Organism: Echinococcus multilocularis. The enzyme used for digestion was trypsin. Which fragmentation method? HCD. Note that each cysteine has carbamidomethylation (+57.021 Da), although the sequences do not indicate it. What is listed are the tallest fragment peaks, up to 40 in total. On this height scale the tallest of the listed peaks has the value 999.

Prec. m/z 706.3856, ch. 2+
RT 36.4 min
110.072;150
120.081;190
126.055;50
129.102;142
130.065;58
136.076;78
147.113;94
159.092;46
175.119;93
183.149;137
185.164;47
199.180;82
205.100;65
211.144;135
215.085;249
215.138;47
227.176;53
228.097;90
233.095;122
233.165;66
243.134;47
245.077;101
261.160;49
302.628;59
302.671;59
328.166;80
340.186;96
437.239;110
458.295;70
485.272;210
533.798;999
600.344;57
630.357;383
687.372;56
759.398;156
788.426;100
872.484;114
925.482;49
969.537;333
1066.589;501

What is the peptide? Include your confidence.
MTIPPLEPTSLGR (near certain)

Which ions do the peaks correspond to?
533.798: y10++, 1066.589: y10, 630.357: y6, 969.537: y9, 215.085: b2-H2O, 485.272: y9++, 759.398: y7, 183.149: int. IP-CO, 211.144: int. IP, 233.095: b2, 872.484: y8, 437.239: int. PPLE, 340.186: int. PLE, 175.119: y1, 328.166: b3-H2O, 205.100: a2, 215.138: int. TI, 243.134: int. LE

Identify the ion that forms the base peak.
It is y10++ at m/z 533.798: the last 10 residues (PPLEPTSLGR), charge 2+.

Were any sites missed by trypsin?
Missed sites: 0.

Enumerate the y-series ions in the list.
y1, y6, y7, y8, y9 and y10.

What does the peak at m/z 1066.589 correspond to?
m/z 1066.589 represents y10, namely the last 10 residues (PPLEPTSLGR), charge 1+.